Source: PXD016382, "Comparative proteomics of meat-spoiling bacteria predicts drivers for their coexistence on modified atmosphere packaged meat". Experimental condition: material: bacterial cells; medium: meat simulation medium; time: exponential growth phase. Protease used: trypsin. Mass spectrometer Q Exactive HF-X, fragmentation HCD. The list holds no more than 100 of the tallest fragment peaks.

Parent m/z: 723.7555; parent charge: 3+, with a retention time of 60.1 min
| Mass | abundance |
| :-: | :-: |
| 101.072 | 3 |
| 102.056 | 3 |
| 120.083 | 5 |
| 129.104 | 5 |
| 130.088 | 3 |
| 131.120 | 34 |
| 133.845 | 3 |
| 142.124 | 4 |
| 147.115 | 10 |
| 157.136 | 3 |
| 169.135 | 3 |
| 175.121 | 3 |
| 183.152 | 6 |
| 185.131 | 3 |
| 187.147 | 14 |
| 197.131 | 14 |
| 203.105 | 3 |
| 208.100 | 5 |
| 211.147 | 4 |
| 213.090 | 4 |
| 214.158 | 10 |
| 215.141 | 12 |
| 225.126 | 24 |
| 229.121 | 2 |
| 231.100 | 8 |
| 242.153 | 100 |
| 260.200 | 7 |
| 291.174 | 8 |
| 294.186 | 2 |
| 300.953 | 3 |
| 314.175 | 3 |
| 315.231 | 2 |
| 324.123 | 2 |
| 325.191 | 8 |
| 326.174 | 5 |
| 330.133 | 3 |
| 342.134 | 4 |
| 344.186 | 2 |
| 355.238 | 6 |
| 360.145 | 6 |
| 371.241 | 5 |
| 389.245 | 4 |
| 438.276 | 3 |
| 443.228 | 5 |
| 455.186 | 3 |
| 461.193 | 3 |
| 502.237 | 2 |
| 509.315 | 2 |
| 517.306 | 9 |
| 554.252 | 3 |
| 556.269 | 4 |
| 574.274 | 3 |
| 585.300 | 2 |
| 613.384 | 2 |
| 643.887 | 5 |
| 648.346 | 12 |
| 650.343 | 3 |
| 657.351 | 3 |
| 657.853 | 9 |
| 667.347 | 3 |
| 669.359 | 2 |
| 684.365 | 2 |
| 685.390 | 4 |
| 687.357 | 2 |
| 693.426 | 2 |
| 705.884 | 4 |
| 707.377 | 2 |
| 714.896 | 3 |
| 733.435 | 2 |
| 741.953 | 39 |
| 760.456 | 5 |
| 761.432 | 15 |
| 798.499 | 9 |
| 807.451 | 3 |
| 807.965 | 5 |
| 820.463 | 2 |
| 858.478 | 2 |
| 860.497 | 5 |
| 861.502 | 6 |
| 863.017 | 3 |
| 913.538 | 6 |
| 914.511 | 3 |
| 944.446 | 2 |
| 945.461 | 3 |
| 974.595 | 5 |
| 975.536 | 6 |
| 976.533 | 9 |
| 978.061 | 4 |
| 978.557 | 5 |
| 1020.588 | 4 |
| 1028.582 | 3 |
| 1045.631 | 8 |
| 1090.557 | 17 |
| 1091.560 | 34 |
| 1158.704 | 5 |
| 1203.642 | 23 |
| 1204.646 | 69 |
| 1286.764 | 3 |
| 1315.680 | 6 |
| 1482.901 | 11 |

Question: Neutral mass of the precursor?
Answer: The value is 2168.245 Da, the product of (m/z − 1.00728) and 3.

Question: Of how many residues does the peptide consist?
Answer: Its length is 19 residues.

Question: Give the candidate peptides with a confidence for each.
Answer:
- ITETEIPVQIATLFNKPVR | 98%

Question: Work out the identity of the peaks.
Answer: Q immonium (101.072); E immonium (102.056); F immonium (120.083); y1 (175.121); a2 (187.147); b2-H2O (197.131); b2 (215.141); int PVQ (325.191); b3-H2O (326.174); int ETE-H2O (342.134); b3 (344.186); int ETE (360.145); y3 (371.241); int IPVQ (438.276); int TETE (461.193); int PVQIA (509.315); b5-H2O (556.269); b5 (574.274); y5 (613.384); y11++ (643.887); b6-H2O (669.359); b6 (687.357); y12++ (693.426); y13-NH3++ (733.435); y13++ (741.953); y6 (760.456); y14++ (798.499); y15++ (863.017); y16++ (913.538); y8 (974.595); y17++ (978.061); y17++ isotope (978.557); y18++ (1028.582); y9 (1045.631); y10 (1158.704); y11 (1286.764); y13 (1482.901)
Another precursor seems to contribute: LQIDDVLMQELK (2+), giving y1 (147.115); b2 (242.153); y2 (260.200); b3 (355.238); y3 (389.245); y4 (517.306); y5 (648.346); b6 (684.365); y6 (761.432); y7 (860.497); y9 (1090.557); y10 (1203.642)